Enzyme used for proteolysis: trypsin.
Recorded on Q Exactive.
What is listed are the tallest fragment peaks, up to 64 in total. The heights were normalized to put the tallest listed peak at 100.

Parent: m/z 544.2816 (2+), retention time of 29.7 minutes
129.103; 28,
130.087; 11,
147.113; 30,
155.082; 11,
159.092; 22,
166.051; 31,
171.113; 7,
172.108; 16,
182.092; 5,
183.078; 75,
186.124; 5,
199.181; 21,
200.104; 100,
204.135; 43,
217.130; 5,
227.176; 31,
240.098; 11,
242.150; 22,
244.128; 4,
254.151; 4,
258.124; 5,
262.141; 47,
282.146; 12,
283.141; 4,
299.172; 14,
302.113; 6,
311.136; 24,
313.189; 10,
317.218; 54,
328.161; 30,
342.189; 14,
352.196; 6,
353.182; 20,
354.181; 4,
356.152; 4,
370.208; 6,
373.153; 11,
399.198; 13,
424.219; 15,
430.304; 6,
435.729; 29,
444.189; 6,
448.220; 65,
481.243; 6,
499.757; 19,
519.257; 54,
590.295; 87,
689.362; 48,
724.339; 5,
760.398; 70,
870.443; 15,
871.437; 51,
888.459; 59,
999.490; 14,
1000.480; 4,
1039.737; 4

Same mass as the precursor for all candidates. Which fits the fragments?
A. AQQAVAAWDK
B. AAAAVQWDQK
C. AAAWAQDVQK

Answer: A, AQQAVAAWDK. b and y ions matched: 11 for A, 1 for B and 1 for C.

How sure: 99%
Fragment assignments: y(1) 147.113, y(2) 262.141, y(3) 448.220, y(4) 519.257, y(5) 590.295, y(6) 689.362, y(7) 760.398, y(8) 888.459, b(2) 200.104, b(3) 328.161, b(4) 399.198, y(1)-H2O 129.103, y(1)-NH3 130.087, y(2)-H2O 244.128, y(8)-H2O 870.443, y(8)-NH3 871.437, y(8)-H2O²⁺ 435.729, y(9)-NH3 999.490, y(9)-H2O²⁺ 499.757, b(2)-H2O 182.092, b(2)-NH3 183.078, b(3)-NH3 311.136, b(5)-NH3 481.243, a(2) 172.108, int AV 171.113, int AVA 242.150, int AW 258.124, int QAV 299.172, int WD 302.113, int AVAA 313.189, int QAVA 370.208, int AWD 373.153, int AAWD 444.189, imm. W 159.092